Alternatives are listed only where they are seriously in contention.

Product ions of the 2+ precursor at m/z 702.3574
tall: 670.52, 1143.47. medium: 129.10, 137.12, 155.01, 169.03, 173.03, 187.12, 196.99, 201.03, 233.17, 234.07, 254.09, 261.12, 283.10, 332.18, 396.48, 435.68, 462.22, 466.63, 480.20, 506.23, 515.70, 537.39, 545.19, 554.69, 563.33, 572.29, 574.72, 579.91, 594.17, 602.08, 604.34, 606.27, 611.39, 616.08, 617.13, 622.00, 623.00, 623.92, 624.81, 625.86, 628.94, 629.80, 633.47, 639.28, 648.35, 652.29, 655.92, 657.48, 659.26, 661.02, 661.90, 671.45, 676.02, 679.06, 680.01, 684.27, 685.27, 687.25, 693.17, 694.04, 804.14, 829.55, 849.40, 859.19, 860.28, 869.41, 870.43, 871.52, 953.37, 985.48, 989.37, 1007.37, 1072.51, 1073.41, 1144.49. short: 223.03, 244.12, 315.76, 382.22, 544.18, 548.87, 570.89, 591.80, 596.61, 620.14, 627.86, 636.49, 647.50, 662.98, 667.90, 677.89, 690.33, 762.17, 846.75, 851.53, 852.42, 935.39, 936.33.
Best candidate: M(ox)IASDSHR(+10)PEVK(+8)
Estimated confidence: almost certain
Lower-ranked matches: none found
Modified residues: oxidation on M1, a heavy SILAC label on R8 and a heavy SILAC label on K12
Calculated monoisotopic mass: 1402.6994 Da
Bond coverage: 8 of 11
Source protein: Bcl-2-associated transcription factor 1 (BCLAF1, Q9NYF8)
Protein's organism: Homo sapiens
Observed mass: 1402.700 Da
Marked peaks:
y1-H2O	137.12
y1	155.01
a2	233.17
y2	254.09
b2	261.12
b3	332.18
y7 2+	435.68
y4-H2O	462.22
y4	480.20
y10 2+	572.29
y11 2+	628.94
y7	870.43
y7 isotope	871.52
y8	985.48
y9	1072.51
y9 isotope	1073.41
y10	1143.47
y10 isotope	1144.49

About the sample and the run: Species sampled: Homo sapiens. Acquired on Orbitrap Fusion. Fragment masses are of low resolution, good to about 0.5 m/z.